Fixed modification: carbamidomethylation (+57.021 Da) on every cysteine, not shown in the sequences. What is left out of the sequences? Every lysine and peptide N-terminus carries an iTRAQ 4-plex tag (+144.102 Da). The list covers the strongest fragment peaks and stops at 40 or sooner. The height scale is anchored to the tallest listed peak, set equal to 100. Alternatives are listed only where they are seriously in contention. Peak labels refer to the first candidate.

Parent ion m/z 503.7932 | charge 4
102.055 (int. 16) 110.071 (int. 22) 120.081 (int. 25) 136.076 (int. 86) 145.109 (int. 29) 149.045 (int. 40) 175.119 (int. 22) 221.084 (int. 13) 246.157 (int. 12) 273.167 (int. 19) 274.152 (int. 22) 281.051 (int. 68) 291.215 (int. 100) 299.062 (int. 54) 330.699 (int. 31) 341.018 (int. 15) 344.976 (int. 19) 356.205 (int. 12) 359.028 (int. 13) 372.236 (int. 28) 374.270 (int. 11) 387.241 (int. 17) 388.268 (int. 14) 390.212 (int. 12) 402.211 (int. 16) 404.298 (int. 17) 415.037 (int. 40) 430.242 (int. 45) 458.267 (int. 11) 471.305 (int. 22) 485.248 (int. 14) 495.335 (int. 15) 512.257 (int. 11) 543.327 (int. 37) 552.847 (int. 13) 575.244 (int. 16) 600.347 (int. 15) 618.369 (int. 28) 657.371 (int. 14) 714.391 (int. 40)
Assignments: 291.215 = y1 +K, 374.270 = y4++ +ALK, 495.335 = y6++ +IE, 552.847 = y7++ +D, 618.369 = y8++ +M, 458.267 = y9+++ +H, 430.242 = b3 +AVD, 543.327 = b4 +I, 512.257 = b8++, 102.055 = immonium E, 110.071 = immonium H, 145.109 = tag ion
Proposed sequence: AVDIPHMDIEALKK (confidence 98%)
Backbone bonds with an ion: 8 of 13 | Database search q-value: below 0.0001 | Precursor neutral mass: 2011.144 Da | Order not fixed by the main ion series: A1-D3, I9-E10, A11-K13

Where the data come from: Sample origin: Mus musculus. Sample details: material: sperm; itraq mix: Cmtm4 knockout and wild type. Cleavage enzyme: trypsin. Acquisition instrument: Q Exactive.